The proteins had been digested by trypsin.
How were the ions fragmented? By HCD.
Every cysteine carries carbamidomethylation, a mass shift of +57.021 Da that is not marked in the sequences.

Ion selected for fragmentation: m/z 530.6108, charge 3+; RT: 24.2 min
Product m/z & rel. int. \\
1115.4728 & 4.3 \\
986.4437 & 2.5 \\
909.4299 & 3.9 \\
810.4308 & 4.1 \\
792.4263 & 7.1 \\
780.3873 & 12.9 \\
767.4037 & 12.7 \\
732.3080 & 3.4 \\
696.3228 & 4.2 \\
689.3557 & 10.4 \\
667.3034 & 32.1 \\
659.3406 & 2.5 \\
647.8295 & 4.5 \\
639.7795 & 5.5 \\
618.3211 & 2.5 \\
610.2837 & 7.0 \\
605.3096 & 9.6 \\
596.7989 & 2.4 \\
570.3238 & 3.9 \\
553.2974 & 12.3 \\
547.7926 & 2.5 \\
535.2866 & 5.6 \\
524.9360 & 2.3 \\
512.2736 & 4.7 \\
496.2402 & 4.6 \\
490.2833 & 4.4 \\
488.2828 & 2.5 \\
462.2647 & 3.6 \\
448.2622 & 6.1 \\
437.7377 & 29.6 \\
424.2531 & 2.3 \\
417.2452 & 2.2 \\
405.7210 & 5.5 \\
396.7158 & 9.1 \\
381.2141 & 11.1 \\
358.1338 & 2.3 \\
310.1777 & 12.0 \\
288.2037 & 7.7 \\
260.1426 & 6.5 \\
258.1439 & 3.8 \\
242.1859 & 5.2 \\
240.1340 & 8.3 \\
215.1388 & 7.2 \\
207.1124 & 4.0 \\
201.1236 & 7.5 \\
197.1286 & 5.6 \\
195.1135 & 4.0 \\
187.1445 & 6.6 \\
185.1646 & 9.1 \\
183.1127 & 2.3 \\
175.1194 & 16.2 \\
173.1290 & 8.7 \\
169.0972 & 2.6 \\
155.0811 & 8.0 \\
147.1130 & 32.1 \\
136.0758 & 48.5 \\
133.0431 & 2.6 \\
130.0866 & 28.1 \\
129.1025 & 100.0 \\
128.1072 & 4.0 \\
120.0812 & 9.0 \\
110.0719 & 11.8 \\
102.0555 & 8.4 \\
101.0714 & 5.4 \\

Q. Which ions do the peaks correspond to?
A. immonium Q (101.07), immonium E (102.06), y1-18 (129.10), y1-17 (130.09), immonium Y (136.08), y1 (147.11), a2 (155.08), KE-18 internal (240.13), LK internal (242.19), KE internal (258.14), y2 (310.18), GNDA internal (358.13), y3 (381.21), b7-18^2 (396.72), b7^2 (405.72), b4 (424.25), b8^2 (462.26), y4 (496.24), precursor-17^3 (524.94), b5-18 (535.29), b10^2 (547.79), b5 (553.30), b11-17^2 (596.80), b11^2 (605.31), y5 (610.28), y11^2 (647.83), y6 (667.30), y7 (780.39), b7-18 (792.43), b7 (810.43), y8 (909.43)

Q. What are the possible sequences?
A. [Gln->pyro-Glu]-QALKEKELGNDAYK
Conf.: 0.99
Close rivals: none close